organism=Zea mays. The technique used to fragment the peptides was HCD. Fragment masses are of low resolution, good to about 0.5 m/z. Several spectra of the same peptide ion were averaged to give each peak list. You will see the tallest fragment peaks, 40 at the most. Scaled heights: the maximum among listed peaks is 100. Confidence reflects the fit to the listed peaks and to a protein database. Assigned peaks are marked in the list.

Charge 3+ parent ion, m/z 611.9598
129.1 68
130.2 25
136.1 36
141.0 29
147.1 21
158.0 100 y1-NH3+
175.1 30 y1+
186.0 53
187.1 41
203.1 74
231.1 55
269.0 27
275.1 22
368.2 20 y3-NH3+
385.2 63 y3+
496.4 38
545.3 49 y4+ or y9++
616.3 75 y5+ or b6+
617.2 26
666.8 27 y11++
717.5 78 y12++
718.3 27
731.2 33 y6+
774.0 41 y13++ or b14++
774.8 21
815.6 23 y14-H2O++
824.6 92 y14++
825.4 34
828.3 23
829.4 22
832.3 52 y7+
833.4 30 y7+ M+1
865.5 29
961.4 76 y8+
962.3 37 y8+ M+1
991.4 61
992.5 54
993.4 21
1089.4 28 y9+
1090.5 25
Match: N(deam)ATLTNEKETDAC(cam)PIR (0.65); else NATLTN(deam)EKETDAC(cam)PIR (0.35)